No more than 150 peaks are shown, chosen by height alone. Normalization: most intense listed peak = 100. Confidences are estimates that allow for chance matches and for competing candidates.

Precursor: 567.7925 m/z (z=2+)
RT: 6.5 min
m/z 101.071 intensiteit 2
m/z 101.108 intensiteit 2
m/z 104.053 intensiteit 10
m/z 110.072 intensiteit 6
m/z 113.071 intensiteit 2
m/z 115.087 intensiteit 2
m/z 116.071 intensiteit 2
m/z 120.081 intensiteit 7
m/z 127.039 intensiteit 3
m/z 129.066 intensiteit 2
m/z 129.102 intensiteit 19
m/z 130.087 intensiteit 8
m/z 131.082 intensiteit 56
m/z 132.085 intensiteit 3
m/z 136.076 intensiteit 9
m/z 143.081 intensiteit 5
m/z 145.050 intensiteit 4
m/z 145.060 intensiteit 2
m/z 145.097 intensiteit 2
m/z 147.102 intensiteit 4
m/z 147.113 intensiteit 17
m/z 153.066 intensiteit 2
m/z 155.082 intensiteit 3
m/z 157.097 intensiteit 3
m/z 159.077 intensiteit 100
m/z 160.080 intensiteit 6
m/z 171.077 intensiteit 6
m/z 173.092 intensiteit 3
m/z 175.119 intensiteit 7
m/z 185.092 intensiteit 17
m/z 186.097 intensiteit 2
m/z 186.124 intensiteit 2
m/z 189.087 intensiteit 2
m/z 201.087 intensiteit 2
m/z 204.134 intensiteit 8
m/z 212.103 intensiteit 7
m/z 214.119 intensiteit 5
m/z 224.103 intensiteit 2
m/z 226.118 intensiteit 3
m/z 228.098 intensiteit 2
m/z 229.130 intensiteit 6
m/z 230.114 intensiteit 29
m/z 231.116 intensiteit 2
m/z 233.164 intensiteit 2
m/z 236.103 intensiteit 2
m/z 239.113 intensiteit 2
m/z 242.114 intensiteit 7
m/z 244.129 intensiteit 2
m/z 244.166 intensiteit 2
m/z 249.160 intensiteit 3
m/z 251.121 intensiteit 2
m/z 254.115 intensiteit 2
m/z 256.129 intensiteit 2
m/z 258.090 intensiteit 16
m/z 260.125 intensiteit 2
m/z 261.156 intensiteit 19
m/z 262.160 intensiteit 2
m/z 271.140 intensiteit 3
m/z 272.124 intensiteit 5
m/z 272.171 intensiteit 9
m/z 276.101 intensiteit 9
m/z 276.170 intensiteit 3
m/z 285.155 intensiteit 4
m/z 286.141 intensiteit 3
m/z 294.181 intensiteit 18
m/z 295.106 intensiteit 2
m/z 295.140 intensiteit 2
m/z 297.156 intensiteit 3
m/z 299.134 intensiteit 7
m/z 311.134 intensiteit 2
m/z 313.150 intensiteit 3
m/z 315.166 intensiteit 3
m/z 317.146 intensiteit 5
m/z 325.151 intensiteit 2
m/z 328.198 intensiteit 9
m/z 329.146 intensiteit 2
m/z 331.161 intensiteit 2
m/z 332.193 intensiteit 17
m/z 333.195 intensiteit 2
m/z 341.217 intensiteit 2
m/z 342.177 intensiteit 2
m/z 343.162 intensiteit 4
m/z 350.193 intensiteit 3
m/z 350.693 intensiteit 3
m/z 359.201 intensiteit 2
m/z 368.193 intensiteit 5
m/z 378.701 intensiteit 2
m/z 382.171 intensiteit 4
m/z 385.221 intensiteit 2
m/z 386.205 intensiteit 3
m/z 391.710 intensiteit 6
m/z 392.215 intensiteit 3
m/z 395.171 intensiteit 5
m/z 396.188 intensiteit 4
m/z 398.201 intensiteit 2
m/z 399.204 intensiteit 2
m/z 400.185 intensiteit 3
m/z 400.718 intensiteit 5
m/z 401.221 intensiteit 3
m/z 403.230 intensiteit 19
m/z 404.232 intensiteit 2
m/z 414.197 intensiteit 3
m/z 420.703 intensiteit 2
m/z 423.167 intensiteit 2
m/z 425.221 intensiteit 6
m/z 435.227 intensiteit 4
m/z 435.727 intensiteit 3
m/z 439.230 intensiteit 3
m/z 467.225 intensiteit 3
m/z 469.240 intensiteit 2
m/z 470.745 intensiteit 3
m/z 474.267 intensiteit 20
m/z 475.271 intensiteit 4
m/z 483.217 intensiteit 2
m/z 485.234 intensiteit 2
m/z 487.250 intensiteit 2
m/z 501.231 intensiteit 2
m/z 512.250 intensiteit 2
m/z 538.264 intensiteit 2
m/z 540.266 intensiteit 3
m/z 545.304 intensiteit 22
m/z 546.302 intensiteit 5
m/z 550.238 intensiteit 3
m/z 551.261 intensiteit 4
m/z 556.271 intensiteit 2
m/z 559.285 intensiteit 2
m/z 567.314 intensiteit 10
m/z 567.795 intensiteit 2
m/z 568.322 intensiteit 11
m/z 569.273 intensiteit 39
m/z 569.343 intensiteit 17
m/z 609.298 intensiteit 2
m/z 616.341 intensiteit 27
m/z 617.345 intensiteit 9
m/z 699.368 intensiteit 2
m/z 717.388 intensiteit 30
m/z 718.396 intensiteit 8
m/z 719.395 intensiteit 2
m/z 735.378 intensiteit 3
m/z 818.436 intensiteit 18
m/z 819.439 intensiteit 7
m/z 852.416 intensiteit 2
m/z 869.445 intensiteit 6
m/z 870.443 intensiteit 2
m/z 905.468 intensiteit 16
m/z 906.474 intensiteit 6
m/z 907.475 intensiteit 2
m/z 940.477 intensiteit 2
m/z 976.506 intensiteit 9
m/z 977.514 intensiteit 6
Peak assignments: y1 +K 147.113 | y2 +G 204.134 | y3 +G 261.156 | y4 +A 332.193 | y5 +A 403.230 | y6 +A 474.267 | y7 +A 545.304 | y8 +A 616.341 | y9 +T 717.388 | y9^2 359.201 | y10 +T 818.436 | y11 +S 905.468 | y12 +A 976.506 | b2 +SA 159.077 | b3 +A 230.114 | b4 +S 317.146 | y1-H2O 129.102 | y1-NH3 130.087 | y2-H2O 186.124 | y3-NH3 244.129 | y4-NH3 315.166 | y5-NH3 386.205 | y9-H2O^2 350.193 | y10-H2O^2 400.718 | b3-H2O 212.103 | b4-H2O 299.134 | b5-H2O 400.185 | b6-H2O 501.231 | a2 131.082 | p^2 567.795 | internal AG-CO 101.071 | internal AA-CO 115.087 | internal AG 129.066 | internal AA 143.081 | internal TA-CO 145.097 | internal TA-H2O 155.082 | internal ST-H2O 171.077 | internal TA 173.092 | internal ST 189.087 | internal AAA 214.119 | internal AST-H2O 242.114 | internal AST 260.125 | internal AAAG 271.140 | internal AAAA 285.155 | internal AAST 331.161 | Imm-K 101.108 | a2 13C 132.085 | b2 13C 160.080 | b3 13C 231.116 | y3 13C 262.160 | y4 13C 333.195 | y9-H2O^2 13C 350.693 | y10-H2O^2 13C 401.221 | y5 13C 404.232 | y6 13C 475.271 | y8 13C 617.345 | y9 13C 718.396 | y9 13C2 719.395 | y10 13C 819.439 | y11 13C 906.474 | y11 13C2 907.475 | y12 13C 977.514
ID: SAASTTAAAAAGGK
Estimated probability: 99%
Modified residues: none
Chemical formula: C45H79N15O19
Mass error: +2.4 ppm
Matched intensity: 60%
Backbone bonds with an ion: 12 of 13
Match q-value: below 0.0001
Taxon: Chlamydomonas reinhardtii
Precursor neutral mass: 1133.570 Da
Stretches of unproven order: S1-A2

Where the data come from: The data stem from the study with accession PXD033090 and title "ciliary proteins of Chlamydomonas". Source species: Chlamydomonas reinhardtii. Experimental condition: strain: 21gr (CC-1690, mt+); genotype: wild type; material: cilia. Cleaved with trypsin. Precursors were fragmented using HCD; instrument: Q Exactive HF.